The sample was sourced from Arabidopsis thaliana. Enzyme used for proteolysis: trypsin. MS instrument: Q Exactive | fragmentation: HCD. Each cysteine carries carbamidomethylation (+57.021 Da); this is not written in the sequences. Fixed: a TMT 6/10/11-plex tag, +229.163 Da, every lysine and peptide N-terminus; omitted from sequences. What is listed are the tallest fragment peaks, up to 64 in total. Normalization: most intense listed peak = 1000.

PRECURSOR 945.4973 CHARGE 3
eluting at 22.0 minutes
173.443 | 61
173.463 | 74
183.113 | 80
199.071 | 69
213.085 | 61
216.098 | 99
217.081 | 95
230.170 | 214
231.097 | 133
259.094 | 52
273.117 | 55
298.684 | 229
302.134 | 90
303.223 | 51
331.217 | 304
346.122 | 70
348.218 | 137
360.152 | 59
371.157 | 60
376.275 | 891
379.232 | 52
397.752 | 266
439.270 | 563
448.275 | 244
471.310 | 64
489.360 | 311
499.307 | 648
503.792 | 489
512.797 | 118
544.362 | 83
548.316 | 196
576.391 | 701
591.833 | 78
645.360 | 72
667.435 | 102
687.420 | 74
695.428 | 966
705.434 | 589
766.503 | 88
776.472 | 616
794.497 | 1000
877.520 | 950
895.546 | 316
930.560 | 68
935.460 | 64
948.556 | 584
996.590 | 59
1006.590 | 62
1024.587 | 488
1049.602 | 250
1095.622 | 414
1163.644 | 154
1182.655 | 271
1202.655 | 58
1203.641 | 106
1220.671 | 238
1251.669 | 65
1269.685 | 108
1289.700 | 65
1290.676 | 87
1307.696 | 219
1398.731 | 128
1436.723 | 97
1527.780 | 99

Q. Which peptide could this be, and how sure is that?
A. TPAPVVTEASSEESGNTATAESIK
Confidence: 99%

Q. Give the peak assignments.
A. y1 = 376.275; y2 = 489.360; y3 = 576.391; y4 = 705.434; y5 = 776.472; y6 = 877.520; y7 = 948.556; y8 = 1049.602; y9 = 1163.644; y10 = 1220.671; y11 = 1307.696; b1 = 331.217; b3 = 499.307; b5 = 695.428; b6 = 794.497; b7 = 895.546; b8 = 1024.587; b9 = 1095.622; b10 = 1182.655; b11 = 1269.685; b12 = 1398.731; b13 = 1527.780; y4-H2O = 687.420; y10-H2O = 1202.655; y10-NH3 = 1203.641; y11-H2O = 1289.700; y11-NH3 = 1290.676; b11-H2O = 1251.669; a1 = 303.223; a3 = 471.310; a5 = 667.435; a6 = 766.503; a8 = 996.590; internal-SE-H2O = 199.071; internal-TE-H2O = 213.085; internal-NT = 216.098; internal-SE = 217.081; internal-TE = 231.097; internal-EE = 259.094; internal-GNT = 273.117; internal-TEA = 302.134; internal-SEE = 346.122; internal-SGNT = 360.152; cleaved tag = 230.170

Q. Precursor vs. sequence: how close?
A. The mass error is +3.6 ppm, as the calculated m/z is 945.4939.

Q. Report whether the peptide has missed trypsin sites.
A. The peptide contains none.

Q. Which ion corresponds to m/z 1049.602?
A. The ion observed at m/z 1049.602 is y8. It represents the last 8 residues (TATAESIK), charge 1+.

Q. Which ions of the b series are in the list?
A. b1, b3, b5, b6, b7, b8, b9, b10, b11, b12 and b13.